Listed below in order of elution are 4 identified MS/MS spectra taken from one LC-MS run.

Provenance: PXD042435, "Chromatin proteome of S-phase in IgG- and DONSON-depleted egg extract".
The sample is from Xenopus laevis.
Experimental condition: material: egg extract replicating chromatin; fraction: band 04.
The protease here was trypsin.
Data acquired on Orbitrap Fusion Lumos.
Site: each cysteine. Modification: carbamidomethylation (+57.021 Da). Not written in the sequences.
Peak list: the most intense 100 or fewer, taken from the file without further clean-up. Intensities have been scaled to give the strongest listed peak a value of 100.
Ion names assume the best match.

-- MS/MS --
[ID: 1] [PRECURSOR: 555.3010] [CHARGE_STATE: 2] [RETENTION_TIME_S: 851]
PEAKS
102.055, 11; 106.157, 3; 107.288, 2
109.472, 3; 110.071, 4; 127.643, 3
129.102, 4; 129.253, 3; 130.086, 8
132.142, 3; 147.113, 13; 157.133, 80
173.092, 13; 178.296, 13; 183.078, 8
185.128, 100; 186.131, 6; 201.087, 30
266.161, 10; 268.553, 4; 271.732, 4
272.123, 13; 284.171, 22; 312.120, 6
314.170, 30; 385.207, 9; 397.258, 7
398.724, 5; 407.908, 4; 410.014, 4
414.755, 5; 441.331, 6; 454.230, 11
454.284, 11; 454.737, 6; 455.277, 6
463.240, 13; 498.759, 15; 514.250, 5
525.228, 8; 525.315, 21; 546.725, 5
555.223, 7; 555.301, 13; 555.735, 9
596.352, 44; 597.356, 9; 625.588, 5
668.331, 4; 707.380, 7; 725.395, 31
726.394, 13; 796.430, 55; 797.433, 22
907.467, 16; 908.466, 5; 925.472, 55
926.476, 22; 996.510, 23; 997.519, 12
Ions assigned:
147.113: y(1)+ +K
284.171: y(2)+ +H
397.258: y(3)+ +L
525.315: y(5)+ +AG
596.352: y(6)+ +A
725.395: y(7)+ +E
796.430: y(8)+ +A
925.472: y(9)+ +E
463.240: y(9)++
996.510: y(10)+ +A
498.759: y(10)++
185.128: b(2)+ +LA
314.170: b(3)+ +E
385.207: b(4)+ +A
514.250: b(5)+ +E
129.102: y(1)-H2O+
130.086: y(1)-NH3+
266.161: y(2)-H2O+
707.380: y(7)-H2O+
907.467: y(9)-H2O+
157.133: a(2)+
555.301: prec++
173.092: AE-CO internal
183.078: AE-H2O internal
201.087: AE internal
272.123: AEA internal
102.055: Imm-E
110.071: Imm-H
186.131: b(2)+ iso1
597.356: y(6)+ iso1
726.394: y(7)+ iso1
797.433: y(8)+ iso1
908.466: y(9)-H2O+ iso1
926.476: y(9)+ iso1
997.519: y(10)+ iso1
Likeliest peptide: LAEAEAAGLHK, secure, 99%

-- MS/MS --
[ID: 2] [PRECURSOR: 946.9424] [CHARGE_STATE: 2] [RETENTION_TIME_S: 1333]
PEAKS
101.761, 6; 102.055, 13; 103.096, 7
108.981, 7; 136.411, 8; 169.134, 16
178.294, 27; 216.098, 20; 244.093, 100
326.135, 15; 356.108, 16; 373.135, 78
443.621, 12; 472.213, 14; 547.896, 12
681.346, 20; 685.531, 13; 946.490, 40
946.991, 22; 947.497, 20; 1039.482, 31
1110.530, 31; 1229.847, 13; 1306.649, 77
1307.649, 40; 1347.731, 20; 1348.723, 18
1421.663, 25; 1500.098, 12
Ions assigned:
681.346: y(5)+
1039.482: y(9)+
1110.530: y(10)+ +A
1306.649: y(12)+ +PV
1421.663: y(13)+ +D
244.093: b(2)+ +NE
373.135: b(3)+ +E
356.108: b(3)-NH3+
216.098: a(2)+
102.055: Imm-E
1307.649: y(12)+ iso1
Likeliest peptide: NEEVDPVAASAEYELEK, probable, 90%

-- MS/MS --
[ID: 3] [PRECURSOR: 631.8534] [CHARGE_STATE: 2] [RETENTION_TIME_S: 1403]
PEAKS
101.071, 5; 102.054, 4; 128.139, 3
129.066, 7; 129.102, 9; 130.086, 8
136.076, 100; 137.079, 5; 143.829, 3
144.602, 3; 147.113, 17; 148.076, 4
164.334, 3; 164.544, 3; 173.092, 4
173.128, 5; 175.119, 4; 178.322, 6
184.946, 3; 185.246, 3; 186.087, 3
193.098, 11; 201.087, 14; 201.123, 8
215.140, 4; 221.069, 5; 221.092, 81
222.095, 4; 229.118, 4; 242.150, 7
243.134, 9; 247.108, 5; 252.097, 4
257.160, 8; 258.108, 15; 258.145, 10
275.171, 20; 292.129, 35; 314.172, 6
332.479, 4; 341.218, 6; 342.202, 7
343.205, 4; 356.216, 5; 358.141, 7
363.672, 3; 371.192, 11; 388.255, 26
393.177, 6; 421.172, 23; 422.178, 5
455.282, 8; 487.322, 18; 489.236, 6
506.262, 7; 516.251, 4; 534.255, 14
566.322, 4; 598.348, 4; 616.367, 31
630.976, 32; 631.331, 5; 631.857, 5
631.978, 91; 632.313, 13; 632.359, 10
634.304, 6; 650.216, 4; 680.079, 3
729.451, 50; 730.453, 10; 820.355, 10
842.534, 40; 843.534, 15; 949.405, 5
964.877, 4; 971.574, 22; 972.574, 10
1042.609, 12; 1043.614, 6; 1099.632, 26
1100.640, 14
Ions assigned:
147.113: y(1)+ +K
275.171: y(2)+ +Q
388.255: y(3)+ +L
487.322: y(4)+ +V
616.367: y(5)+ +E
729.451: y(6)+ +I
842.534: y(7)+ +L
971.574: y(8)+ +E
1042.609: y(9)+ +A
1099.632: y(10)+ +G
221.092: b(2)+ +YG
292.129: b(3)+ +A
421.172: b(4)+ +E
534.255: b(5)+ +L
129.102: y(1)-H2O+
130.086: y(1)-NH3+
257.160: y(2)-H2O+
258.145: y(2)-NH3+
193.098: a(2)+
393.177: a(4)+
506.262: a(5)+
631.857: prec++
129.066: GA internal
173.092: AE-CO internal
201.087: AE internal
201.123: EV-CO internal
215.140: EL-CO internal
229.118: EV internal
242.150: LQ internal
243.134: EL internal
258.108: GAE internal
314.172: AEL internal
341.218: VLQ internal
342.202: IEV internal
356.216: ELI internal
371.192: GAEL internal
455.282: LIEV internal
101.071: Imm-Q
102.054: Imm-E
136.076: Imm-Y
137.079: Imm-Y iso1
222.095: b(2)+ iso1
343.205: IEV internal iso1
422.178: b(4)+ iso1
730.453: y(6)+ iso1
843.534: y(7)+ iso1
972.574: y(8)+ iso1
1043.614: y(9)+ iso1
1100.640: y(10)+ iso1
Likeliest peptide: YGAELIEVLQK, secure, 99%

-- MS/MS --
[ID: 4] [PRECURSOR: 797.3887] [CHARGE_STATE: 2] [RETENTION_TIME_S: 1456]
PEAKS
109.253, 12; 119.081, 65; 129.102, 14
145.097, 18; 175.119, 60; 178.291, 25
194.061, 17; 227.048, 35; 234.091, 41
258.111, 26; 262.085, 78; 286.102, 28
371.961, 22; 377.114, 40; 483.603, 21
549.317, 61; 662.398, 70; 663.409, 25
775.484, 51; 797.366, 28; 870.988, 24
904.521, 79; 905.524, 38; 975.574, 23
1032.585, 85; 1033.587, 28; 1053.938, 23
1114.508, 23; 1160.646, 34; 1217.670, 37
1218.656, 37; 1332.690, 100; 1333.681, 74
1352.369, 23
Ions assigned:
175.119: y(1)+ +R
549.317: y(4)+ +NFL
662.398: y(5)+ +L
775.484: y(6)+ +L
904.521: y(7)+ +E
1032.585: y(8)+ +Q
1160.646: y(9)+ +Q
1217.670: y(10)+ +G
1332.690: y(11)+ +D
262.085: b(2)+ +TC
377.114: b(3)+ +D
234.091: a(2)+
258.111: QE internal
905.524: y(7)+ iso1
1033.587: y(8)+ iso1
Likeliest peptide: TCDGQQELLNFLR, secure, 99%